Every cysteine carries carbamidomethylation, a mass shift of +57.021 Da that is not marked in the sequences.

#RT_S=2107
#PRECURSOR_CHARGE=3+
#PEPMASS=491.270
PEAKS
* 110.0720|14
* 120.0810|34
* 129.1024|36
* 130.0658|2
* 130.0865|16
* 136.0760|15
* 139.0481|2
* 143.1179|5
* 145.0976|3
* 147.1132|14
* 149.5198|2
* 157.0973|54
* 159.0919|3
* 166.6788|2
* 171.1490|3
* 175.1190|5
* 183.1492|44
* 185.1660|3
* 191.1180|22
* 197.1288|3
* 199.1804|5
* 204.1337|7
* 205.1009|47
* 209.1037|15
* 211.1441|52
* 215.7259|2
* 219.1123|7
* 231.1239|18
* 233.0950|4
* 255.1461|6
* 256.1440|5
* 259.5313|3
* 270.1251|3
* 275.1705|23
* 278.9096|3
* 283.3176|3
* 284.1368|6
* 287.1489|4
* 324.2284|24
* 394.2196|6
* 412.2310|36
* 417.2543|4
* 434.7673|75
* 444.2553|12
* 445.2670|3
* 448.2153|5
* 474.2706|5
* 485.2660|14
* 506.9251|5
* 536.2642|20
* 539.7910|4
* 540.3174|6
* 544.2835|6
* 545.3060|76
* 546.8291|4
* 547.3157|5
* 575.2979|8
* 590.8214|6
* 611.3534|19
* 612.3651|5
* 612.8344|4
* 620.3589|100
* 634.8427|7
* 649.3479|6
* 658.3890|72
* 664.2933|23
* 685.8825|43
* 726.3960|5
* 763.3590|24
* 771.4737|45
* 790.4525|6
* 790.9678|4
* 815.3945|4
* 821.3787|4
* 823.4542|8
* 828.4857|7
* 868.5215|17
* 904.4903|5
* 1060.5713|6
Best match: TMFRIPWKHAGK (99%)
Calculated mass: 1470.7918 Da; Share of listed intensity explained: 37%; Taxon: Homo sapiens; Neutral mass: 1470.788 Da
Peak annotations: 110.0720 is H immonium | 120.0810 is F immonium | 129.1024 is y1-H2O | 130.0865 is y1-NH3 | 147.1132 is y1 | 159.0919 is W immonium | 204.1337 is y2 | 205.1009 is a2 | 233.0950 is b2 | 275.1705 is y3 | 394.2196 is y4-H2O | 412.2310 is y4 | 485.2660 is precursor-H2O^3 | 536.2642 is b4 | 540.3174 is y5 | 546.8291 is y9^2 | 620.3589 is y10^2 | 634.8427 is b10^2 | 649.3479 is b5 | 685.8825 is y11^2 | 726.3960 is y6 | 823.4542 is y7 | 1060.5713 is b8

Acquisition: Sample from Homo sapiens. The peptides result from digestion with trypsin. Ions fragmented via HCD.